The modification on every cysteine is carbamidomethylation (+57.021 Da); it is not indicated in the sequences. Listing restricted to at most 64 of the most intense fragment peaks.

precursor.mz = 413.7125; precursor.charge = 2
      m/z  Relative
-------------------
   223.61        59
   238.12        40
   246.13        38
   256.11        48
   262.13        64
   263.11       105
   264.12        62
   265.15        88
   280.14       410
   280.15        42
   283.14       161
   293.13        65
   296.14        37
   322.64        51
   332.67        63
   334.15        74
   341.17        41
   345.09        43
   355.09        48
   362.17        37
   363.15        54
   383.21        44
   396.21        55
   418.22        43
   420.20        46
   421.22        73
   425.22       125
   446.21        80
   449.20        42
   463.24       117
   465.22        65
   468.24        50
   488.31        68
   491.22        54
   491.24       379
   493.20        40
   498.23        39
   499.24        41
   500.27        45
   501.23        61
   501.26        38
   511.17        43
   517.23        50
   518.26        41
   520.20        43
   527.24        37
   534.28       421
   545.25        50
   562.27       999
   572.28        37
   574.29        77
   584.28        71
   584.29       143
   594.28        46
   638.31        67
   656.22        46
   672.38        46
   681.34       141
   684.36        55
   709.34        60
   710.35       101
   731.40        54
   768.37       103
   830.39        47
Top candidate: AHAPNAFV, 85%
Formula: C38H55N11O10; Bonds covered: 4 of 7; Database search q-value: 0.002; Taxon: Caulobacter vibrioides; Observed mass: 825.410 Da; Order taken from the database: A1-A3, P4-N5
Interpreted peaks: 262.13 (b3-18), 265.15 (y2), 280.14 (b3), 283.14 (int(APN)), 463.24 (a5), 491.24 (b5), 534.28 (a6), 545.25 (b6-17), 562.27 (b6), 681.34 (a7), 709.34 (b7)

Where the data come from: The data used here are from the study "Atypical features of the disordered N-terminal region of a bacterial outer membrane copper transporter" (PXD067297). The origin of the sample is Caulobacter vibrioides NA1000. The sample: strain: NA1000; medium: PYE. The digest was prepared with trypsin. These spectra were measured on timsTOF Pro.